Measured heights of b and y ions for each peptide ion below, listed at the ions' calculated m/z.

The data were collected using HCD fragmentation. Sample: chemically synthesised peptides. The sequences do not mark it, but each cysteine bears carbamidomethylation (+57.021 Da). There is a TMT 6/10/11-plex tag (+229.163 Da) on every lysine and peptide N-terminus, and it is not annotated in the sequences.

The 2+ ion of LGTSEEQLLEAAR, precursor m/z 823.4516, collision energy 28
(175.119,629) (y1)
(246.156,80) (y2)
(317.193,879) (y3)
(343.254,999) (b1)
(400.276,240) (b2)
(446.236,140) (y4)
(501.323,290) (b3)
(559.320,110) (y5)
(588.355,150) (b4)
(672.404,150) (y6)
(717.398,310) (b5)
(800.462,400) (y7)
(846.441,470) (b6)
(929.505,400) (y8)
(974.499,460) (b7)
(1058.548,160) (y9)
(1087.583,340) (b8)
(1145.580,350) (y10)
(1200.667,230) (b9)
(1246.627,150) (y11)
(1303.649,909) (y12)
(1329.710,500) (b10)
(1400.747,130) (b11)
(1471.784,190) (b12)

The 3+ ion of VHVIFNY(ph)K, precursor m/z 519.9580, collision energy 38
(233.652,230) (b2 2+)
(283.187,220) (b3 2+)
(329.239,170) (b1)
(339.729,80) (b4 2+)
(367.178,70) (y3 2+)
(376.276,170) (y1)
(413.263,20) (b5 2+)
(440.712,100) (y4 2+)
(466.298,999) (b2)
(470.284,20) (b6 2+)
(565.366,519) (b3)
(619.305,200) (y2)
(678.450,110) (b4)
(733.348,280) (y3)
(825.518,10) (b5)
(880.417,250) (y4)
(993.501,30) (y5)

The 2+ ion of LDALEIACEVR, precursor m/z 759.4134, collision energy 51
(175.119,619) (y1)
(274.187,370) (y2)
(343.254,200) (b1)
(403.230,40) (y3)
(458.281,999) (b2)
(529.318,649) (b3)
(563.261,20) (y4)
(634.298,40) (y5)
(642.402,440) (b4)
(747.382,40) (y6)
(771.445,519) (b5)
(884.529,50) (b6)
(955.566,10) (b7)
(1060.546,30) (y9)

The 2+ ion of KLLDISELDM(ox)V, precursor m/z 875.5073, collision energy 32
(265.122,130) (y2)
(380.149,90) (y3)
(493.233,30) (y4)
(521.357,100) (b5 2+)
(564.873,90) (b6 2+)
(587.428,50) (b1)
(629.395,420) (b7 2+)
(685.937,230) (b8 2+)
(700.512,30) (b2)
(709.307,10) (y6)
(743.450,999) (b9 2+)
(813.596,40) (b3)
(816.968,240) (b10 2+)
(928.623,140) (b4)
(1041.707,60) (b5)
(1128.739,50) (b6)
(1257.782,90) (b7)
(1370.866,40) (b8)
(1485.893,50) (b9)

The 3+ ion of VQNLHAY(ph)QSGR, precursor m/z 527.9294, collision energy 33
(175.119,190) (y1)
(232.140,60) (y2)
(319.172,60) (y3)
(329.239,60) (b1)
(381.153,40) (y6 2+)
(411.245,460) (b5 2+)
(446.764,180) (b6 2+)
(447.231,80) (y4)
(449.682,649) (y7 2+)
(457.297,140) (b2)
(506.224,110) (y8 2+)
(568.279,160) (b7 2+)
(571.340,679) (b3)
(632.308,90) (b8 2+)
(675.824,50) (b9 2+)
(684.424,709) (b4)
(690.261,330) (y5)
(704.335,60) (b10 2+)
(761.298,999) (y6)
(821.483,50) (b5)
(898.357,240) (y7)

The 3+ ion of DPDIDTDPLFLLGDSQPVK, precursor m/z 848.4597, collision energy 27
(286.702,61) (y3 2+)
(345.197,20) (b1)
(376.276,143) (y1)
(475.344,20) (y2)
(557.277,20) (b3)
(572.397,999) (y3)
(670.361,41) (b4)
(700.456,41) (y4)
(785.388,20) (b5)
(787.488,82) (y5)
(886.436,20) (b6)
(902.514,82) (y6)
(959.536,326) (y7)
(1001.462,245) (b7)
(1072.620,61) (y8)
(1185.704,41) (y9)
(1211.599,122) (b9)
(1358.668,82) (b10)
(1471.752,61) (b11)

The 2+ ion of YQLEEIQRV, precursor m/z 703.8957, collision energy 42
(118.086,44) (y1)
(274.187,147) (y2)
(393.234,617) (b1)
(402.246,118) (y3)
(515.330,323) (y4)
(521.292,867) (b2)
(634.376,558) (b3)
(644.373,220) (y5)
(645.356,103) (b8 2+)
(763.419,749) (b4)
(773.415,103) (y6)
(886.499,118) (y7)
(892.461,999) (b5)
(1005.545,162) (b6)
(1014.558,118) (y8)

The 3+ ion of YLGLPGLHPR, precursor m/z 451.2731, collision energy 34
(175.119,50) (y1)
(205.119,60) (y3 2+)
(261.661,30) (y4 2+)
(272.172,230) (y2)
(290.172,50) (y5 2+)
(338.698,749) (y6 2+)
(393.234,130) (b1)
(409.231,180) (y3)
(506.318,110) (b2)
(522.315,90) (y4)
(563.339,999) (b3)
(579.336,390) (y5)
(676.389,629) (y6)
(830.497,50) (b6)
(943.581,10) (b7)

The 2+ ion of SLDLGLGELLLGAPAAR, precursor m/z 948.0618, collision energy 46
(175.119,549) (y1)
(246.156,70) (y2)
(317.202,659) (b1)
(414.246,300) (y4)
(430.286,200) (b2)
(485.283,80) (y5)
(542.305,120) (y6)
(545.313,999) (b3)
(655.389,60) (y7)
(658.397,130) (b4)
(715.419,330) (b5)
(768.473,30) (y8)
(828.503,90) (b6)
(881.557,70) (y9)
(885.524,130) (b7)
(1014.567,220) (b8)
(1067.621,40) (y11)
(1127.651,50) (b9)
(1180.705,20) (y12)
(1237.726,40) (y13)
(1240.735,20) (b10)
(1350.810,80) (y14)